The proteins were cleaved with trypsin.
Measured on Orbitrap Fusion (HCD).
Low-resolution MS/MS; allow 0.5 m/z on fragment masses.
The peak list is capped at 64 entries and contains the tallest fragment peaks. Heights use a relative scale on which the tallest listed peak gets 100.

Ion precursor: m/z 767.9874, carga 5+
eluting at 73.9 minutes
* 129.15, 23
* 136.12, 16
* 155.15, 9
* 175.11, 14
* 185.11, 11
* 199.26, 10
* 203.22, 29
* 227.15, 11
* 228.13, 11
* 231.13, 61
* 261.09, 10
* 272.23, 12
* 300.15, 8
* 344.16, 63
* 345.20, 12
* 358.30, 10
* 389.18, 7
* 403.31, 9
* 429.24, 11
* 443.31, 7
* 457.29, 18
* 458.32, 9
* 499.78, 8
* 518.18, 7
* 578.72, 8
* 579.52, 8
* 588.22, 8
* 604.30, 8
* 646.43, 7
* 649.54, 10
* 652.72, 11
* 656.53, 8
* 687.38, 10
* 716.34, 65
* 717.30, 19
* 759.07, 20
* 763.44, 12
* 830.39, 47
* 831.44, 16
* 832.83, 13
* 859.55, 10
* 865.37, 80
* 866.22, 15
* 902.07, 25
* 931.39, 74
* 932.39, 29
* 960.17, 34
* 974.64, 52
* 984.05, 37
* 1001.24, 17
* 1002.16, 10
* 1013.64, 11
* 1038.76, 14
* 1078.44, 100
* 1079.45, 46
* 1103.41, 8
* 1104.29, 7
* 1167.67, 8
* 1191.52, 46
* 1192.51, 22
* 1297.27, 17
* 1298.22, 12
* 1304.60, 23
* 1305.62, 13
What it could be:
- TSSLSILAIAGVEPYQEKPGEEYMNEAQLAHFRR isolated at M+1, favoured, 75%
- TSSLSILAIAGVEPYQ(deam)EKPGEEYMNEAQLAHFRR, outside chance, 5%
- anything else, outside chance, 20%
Either deamidation, or the instrument picked a heavier isotope.
Observed mass: 3834.901 Da (M+1 peak)
Annotated peaks (best match):
ion	m/z
y1	175.11
y5 2+	344.16
y8 2+	499.78
y16 2+	974.64
y17 2+	1038.76
y18 2+	1103.41
y21 2+	1297.27
y21 3+	865.37
y24 3+	960.17
b4	389.18
y20 3+ or y13 2+	832.83
y25 3+ or b19-H2O 2+	984.05
imm(Y)	136.12